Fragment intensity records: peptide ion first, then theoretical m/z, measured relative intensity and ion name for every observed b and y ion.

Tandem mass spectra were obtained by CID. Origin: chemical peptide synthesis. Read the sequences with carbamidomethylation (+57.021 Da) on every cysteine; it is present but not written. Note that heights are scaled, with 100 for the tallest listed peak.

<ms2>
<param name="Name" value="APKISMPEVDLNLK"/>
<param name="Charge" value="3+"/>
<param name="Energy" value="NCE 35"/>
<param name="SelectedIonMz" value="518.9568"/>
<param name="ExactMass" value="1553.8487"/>
<mz>147.113 169.097 187.624 244.166 249.158 260.197 297.192 301.679 314.678 351.213 363.204 374.240 410.276 427.726 464.261 477.260 487.324 497.308 529.781 534.773 573.297 591.315 602.351 628.349 648.337 693.887 701.419 725.401 742.413 830.462 854.444 927.515 1068.539</mz>
<ab>1 1 1 1 1 1 1 1 3 8 5 2 1 19 100 16 9 4 2 3 1 1 17 39 1 5 15 1 1 5 5 6 1</ab>
<annotation>"y1" "b2" "y3^2" "y4^2" "b5^2" "y2" "b3" "y5^2" "b6^2" "y6^2" "b7^2" "y3" "b4" "b8^2" "y8^2" "b9^2" "y4" "b5" "y9^2" "b10^2" "y10^2" "b11^2" "y5" "b6" "b12^2" "y12^2" "y6" "b7" "y13^2" "y7" "b8" "y8" "b10"</annotation>
</ms2>

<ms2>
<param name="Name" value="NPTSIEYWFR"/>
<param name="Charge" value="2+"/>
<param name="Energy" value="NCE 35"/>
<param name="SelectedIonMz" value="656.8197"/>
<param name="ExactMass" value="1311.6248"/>
<mz>212.103 313.151 322.187 400.183 400.690 500.748 508.267 513.267 642.309 671.330 800.373 805.373 913.457 991.452 1000.489 1101.536 1138.520 1198.589</mz>
<ab>12 6 19 5 5 1 37 5 16 61 100 7 52 6 95 22 3 1</ab>
<annotation>"b2" "b3" "y2" "b4" "y5^2" "y7^2" "y3" "b5" "b6" "y4" "y5" "b7" "y6" "b8" "y7" "y8" "b9" "y9"</annotation>
</ms2>

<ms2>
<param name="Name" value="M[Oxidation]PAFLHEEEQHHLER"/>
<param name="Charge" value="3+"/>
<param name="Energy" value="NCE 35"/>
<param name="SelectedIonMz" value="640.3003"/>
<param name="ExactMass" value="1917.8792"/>
<mz>209.126 245.095 277.656 304.162 316.133 346.185 357.176 410.215 417.246 463.201 474.736 486.218 539.257 550.740 554.305 576.285 614.769 672.308 683.298 691.363 713.344 728.850 751.828 802.384 808.370 819.422 837.903 842.387 872.891 886.429 948.465 971.429 1077.507 1100.472 1206.550 1228.530 1343.609 1365.589 1502.648 1615.732</mz>
<ab>1 11 3 5 7 9 4 6 12 9 8 6 18 4 27 19 23 38 7 14 2 48 6 100 5 6 41 6 13 50 4 4 3 9 2 4 1 1 1 1</ab>
<annotation>"y3^2" "b2" "y4^2" "y2" "b3" "y5^2" "b6^2" "y6^2" "y3" "b4" "y7^2" "b8^2" "y8^2" "b9^2" "y4" "b5" "b10^2" "y10^2" "b11^2" "y5" "b6" "y11^2" "b12^2" "y12^2" "b13^2" "y6" "y13^2" "b7" "b14^2" "y14^2" "y7" "b8" "y8" "b9" "y9" "b10" "y10" "b11" "b12" "b13"</annotation>
</ms2>

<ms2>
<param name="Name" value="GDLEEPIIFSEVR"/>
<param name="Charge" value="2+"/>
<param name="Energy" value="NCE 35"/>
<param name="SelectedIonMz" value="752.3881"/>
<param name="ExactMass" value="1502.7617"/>
<mz>274.187 286.140 403.230 415.182 432.253 480.779 490.262 544.225 545.301 609.822 637.330 641.278 666.364 723.877 750.414 754.362 863.499 867.446 960.551 1014.514 1089.594 1101.546 1218.636 1230.589 1329.657 1331.721 1446.747</mz>
<ab>3 2 2 5 1 2 16 23 4 2 29 1 6 1 1 1 2 21 100 13 24 3 5 2 2 1 1</ab>
<annotation>"y2" "b3" "y3" "b4" "y7^2" "y8^2" "y4" "b5" "y9^2" "y10^2" "y5" "b6" "y11^2" "y12^2" "y6" "b7" "y7" "b8" "y8" "b9" "y9" "b10" "y10" "b11" "b12" "y11" "y12"</annotation>
</ms2>

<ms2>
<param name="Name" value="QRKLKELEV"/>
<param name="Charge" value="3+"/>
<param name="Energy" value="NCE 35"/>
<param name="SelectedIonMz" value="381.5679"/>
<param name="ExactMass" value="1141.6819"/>
<mz>118.086 207.135 247.129 263.677 285.167 309.179 327.724 365.721 392.245 413.262 429.768 448.787 489.255 513.309 526.346 617.350 654.441 730.435 783.484</mz>
<ab>8 1 1 1 1 1 5 1 1 1 1 5 1 100 1 1 1 1 1</ab>
<annotation>"y1" "b3^2" "y2" "b4^2" "b2" "y5^2" "b5^2" "y6^2" "b6^2" "b3" "y7^2" "b7^2" "y4" "b8^2" "b4" "y5" "b5" "y6" "b6"</annotation>
</ms2>

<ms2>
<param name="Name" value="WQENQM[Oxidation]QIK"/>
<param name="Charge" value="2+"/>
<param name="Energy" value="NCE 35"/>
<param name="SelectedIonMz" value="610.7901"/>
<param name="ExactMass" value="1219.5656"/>
<mz>260.197 268.149 315.145 332.178 388.255 389.200 444.188 453.721 517.750 535.291 558.231 663.349 686.289 777.392 833.325 906.435 961.383 1034.494 1074.467</mz>
<ab>4 1 23 1 5 1 8 1 7 20 4 7 3 27 3 100 3 4 10</ab>
<annotation>"y2" "y4^2" "b2" "y5^2" "y3" "y6^2" "b3" "y7^2" "y8^2" "y4" "b4" "y5" "b5" "y6" "b6" "y7" "b7" "y8" "b8"</annotation>
</ms2>

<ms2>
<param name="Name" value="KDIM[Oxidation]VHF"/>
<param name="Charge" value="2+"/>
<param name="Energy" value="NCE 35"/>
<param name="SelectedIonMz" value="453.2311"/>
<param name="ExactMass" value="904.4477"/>
<mz>166.086 244.129 252.628 275.128 302.162 303.145 331.670 370.692 389.184 402.214 504.249 549.249 603.317 662.333 740.376 777.360</mz>
<ab>20 6 1 1 1 29 2 100 2 10 6 18 35 34 33 98</ab>
<annotation>"y1" "b2" "b4^2" "y4^2" "b5^2" "y2" "y5^2" "b6^2" "y6^2" "y3" "b4" "y4" "b5" "y5" "b6" "y6"</annotation>
</ms2>

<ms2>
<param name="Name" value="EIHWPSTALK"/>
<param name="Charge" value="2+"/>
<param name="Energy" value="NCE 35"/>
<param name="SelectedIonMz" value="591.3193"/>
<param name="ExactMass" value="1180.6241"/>
<mz>243.134 260.160 260.197 308.687 331.234 332.166 380.193 401.727 426.206 432.282 461.725 470.256 518.267 519.314 526.798 566.272 616.366 663.325 802.446 851.405 922.442 939.505 1035.526 1052.589</mz>
<ab>1 2 2 1 2 2 31 1 1 1 1 87 2 4 31 21 100 1 61 1 2 7 8 1</ab>
<annotation>"b2" "y5^2" "y2" "y6^2" "y3" "b5^2" "b3" "y7^2" "b7^2" "y4" "b8^2" "y8^2" "b9^2" "y5" "y9^2" "b4" "y6" "b5" "y7" "b7" "b8" "y8" "b9" "y9"</annotation>
</ms2>

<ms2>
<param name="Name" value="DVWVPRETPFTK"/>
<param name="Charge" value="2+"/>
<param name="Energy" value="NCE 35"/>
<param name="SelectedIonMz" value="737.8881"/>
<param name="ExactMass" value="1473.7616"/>
<mz>215.103 248.160 361.690 377.206 395.229 401.182 439.740 488.267 492.251 492.282 500.250 537.801 593.329 597.303 614.311 630.840 664.835 680.375 722.372 753.404 878.473 882.447 975.526 983.495 1074.594 1080.547 1227.616 1260.674 1328.663</mz>
<ab>1 5 1 1 2 26 1 11 16 16 7 12 10 1 1 70 2 71 1 2 2 14 100 27 20 1 17 8 13</ab>
<annotation>"b2" "y2" "y6^2" "b6^2" "y3" "b3" "y7^2" "y8^2" "b8^2" "y4" "b4" "y9^2" "y5" "b5" "b10^2" "y10^2" "b11^2" "y11^2" "y6" "b6" "y7" "b7" "y8" "b8" "y9" "b9" "b10" "y10" "b11"</annotation>
</ms2>

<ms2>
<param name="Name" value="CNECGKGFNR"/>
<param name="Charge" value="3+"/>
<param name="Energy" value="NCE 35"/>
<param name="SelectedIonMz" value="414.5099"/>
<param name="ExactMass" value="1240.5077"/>
<mz>145.085 175.119 218.619 247.130 275.081 289.162 311.177 339.688 375.139 403.650 404.123 419.703 436.230 477.184 484.224 493.252 534.205 541.246 564.154 621.176 621.347 678.368 749.271 806.292 838.399</mz>
<ab>1 21 5 9 15 17 8 35 10 100 20 20 23 6 85 54 9 59 25 6 6 1 1 1 1</ab>
<annotation>"y2^2" "y1" "y3^2" "y4^2" "b2" "y2" "y5^2" "y6^2" "b6^2" "b7^2" "b3" "y7^2" "y3" "b8^2" "y8^2" "y4" "b9^2" "y9^2" "b4" "b5" "y5" "y6" "b6" "b7" "y7"</annotation>
</ms2>

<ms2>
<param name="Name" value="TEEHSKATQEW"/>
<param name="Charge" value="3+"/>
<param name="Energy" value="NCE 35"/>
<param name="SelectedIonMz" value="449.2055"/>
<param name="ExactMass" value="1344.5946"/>
<mz>205.097 231.098 249.103 292.619 334.140 356.667 360.140 381.693 392.185 425.209 462.198 493.738 497.199 506.738 558.259 563.246 571.260 584.231 622.781 634.283 712.326 762.378 783.363 849.410 884.411 986.469 1012.469</mz>
<ab>29 5 1 1 3 1 1 3 1 2 1 1 1 9 9 35 100 1 2 1 1 1 1 1 1 1 1</ab>
<annotation>"y1" "b2" "b4^2" "b5^2" "y2" "b6^2" "b3" "y6^2" "b7^2" "y7^2" "y3" "y8^2" "b4" "b9^2" "y9^2" "y4" "b10^2" "b5" "y10^2" "y5" "b6" "y6" "b7" "y7" "b8" "y8" "b9"</annotation>
</ms2>

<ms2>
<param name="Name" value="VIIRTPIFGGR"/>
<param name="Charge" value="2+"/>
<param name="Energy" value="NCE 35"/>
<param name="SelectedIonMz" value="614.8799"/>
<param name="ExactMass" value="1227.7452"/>
<mz>175.119 213.160 232.140 275.161 289.162 292.200 326.244 340.726 374.211 397.268 436.230 452.262 482.345 499.313 508.804 549.314 565.346 583.393 646.367 680.445 747.415 793.529 903.516 940.598 997.619 1016.600 1054.641 1129.684</mz>
<ab>7 13 1 1 7 5 5 7 5 3 15 10 43 18 29 13 17 68 92 5 100 47 3 39 17 3 36 1</ab>
<annotation>"y1" "b2" "y2" "y5^2" "y3" "b5^2" "b3" "b6^2" "y7^2" "b7^2" "y4" "y8^2" "b4" "b9^2" "y9^2" "y5" "y10^2" "b5" "y6" "b6" "y7" "b7" "y8" "b8" "b9" "y9" "b10" "y10"</annotation>
</ms2>

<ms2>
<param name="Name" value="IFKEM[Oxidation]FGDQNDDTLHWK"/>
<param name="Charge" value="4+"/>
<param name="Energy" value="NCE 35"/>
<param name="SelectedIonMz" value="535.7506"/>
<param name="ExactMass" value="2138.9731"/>
<mz>157.422 167.100 195.117 195.131 261.160 267.141 292.171 333.170 333.192 342.695 386.184 389.255 400.208 406.704 424.527 435.215 457.722 470.251 492.557 492.728 514.743 518.297 556.758 578.773 583.335 584.583 603.270 613.779 636.286 664.797 665.297 665.333 671.293 684.383 728.806 738.331 779.330 799.410 811.849 812.401 835.872 869.423 876.370 904.401 914.437 984.450 997.441 1028.480 1112.508 1156.538 1557.653</mz>
<ab>4 1 2 2 42 4 12 69 69 43 6 19 50 21 21 16 25 65 49 49 84 95 22 49 81 23 46 14 59 79 100 100 77 44 40 54 18 48 11 12 6 6 41 10 17 4 1 6 1 1 1</ab>
<annotation>"y3^3" "y2^2" "y4^3" "b3^2" "b2" "y6^3" "y4^2" "b5^2" "y2" "y5^2" "y9^3" "b3" "y6^2" "b6^2" "y10^3" "b7^2" "y7^2" "y3" "y12^3" "b8^2" "y8^2" "b4" "b9^2" "y9^2" "y4" "y14^3" "b15^3" "b10^2" "y10^2" "y11^2" "b16^3" "b5" "b11^2" "y5" "b12^2" "y12^2" "b13^2" "y6" "y13^2" "b6" "b14^2" "b7" "y14^2" "b15^2" "y7" "b8" "b16^2" "y8" "b9" "y9" "b13"</annotation>
</ms2>

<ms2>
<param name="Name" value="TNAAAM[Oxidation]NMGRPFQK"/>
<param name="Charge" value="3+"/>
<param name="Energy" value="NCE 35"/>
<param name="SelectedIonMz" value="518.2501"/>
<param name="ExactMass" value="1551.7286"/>
<mz>147.113 211.624 216.098 260.150 275.171 287.135 338.200 358.172 429.209 432.231 489.253 519.293 562.771 566.255 576.245 598.289 633.808 639.790 669.326 675.394 703.819 726.348 732.415 821.328 863.456 878.349 977.499 1131.503 1195.571 1278.572</mz>
<ab>1 1 12 1 1 6 1 3 1 4 4 1 24 3 1 43 49 2 100 1 2 7 2 1 1 1 1 1 1 1</ab>
<annotation>"y1" "y3^2" "b2" "y4^2" "y2" "b3" "y5^2" "b4" "b5" "y7^2" "y8^2" "y4" "y9^2" "b11^2" "b6" "y10^2" "y11^2" "b12^2" "y12^2" "y5" "b13^2" "y13^2" "y6" "b8" "y7" "b9" "y8" "b11" "y10" "b12"</annotation>
</ms2>